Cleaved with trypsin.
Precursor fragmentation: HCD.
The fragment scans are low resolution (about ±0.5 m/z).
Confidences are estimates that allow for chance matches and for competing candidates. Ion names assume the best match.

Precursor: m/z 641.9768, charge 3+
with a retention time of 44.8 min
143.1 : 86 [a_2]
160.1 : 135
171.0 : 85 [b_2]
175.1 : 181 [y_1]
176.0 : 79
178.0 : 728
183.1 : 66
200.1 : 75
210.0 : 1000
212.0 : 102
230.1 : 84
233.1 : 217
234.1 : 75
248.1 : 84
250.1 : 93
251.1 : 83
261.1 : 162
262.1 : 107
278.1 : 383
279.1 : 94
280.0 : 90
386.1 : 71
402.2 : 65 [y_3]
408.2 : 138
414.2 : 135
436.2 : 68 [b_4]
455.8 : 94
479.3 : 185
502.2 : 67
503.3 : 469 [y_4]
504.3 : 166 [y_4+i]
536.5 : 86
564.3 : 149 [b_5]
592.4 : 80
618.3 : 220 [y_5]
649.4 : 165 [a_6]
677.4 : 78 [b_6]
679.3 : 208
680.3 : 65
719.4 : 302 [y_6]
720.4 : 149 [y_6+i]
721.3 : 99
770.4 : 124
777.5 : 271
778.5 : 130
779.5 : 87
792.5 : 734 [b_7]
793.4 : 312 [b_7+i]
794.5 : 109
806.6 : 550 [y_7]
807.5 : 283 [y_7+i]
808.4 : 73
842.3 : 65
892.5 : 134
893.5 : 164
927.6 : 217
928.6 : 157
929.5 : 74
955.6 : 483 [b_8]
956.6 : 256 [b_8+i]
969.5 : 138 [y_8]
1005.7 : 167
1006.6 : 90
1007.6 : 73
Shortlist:
1. LGAH[+57.0215]QLDYYSTDTQVR - likely, 65%
2. [+57.0215]-LGAHQLDYYSTDTQVR - unlikely, 25%
Positional isomers that this scan does not fully resolve.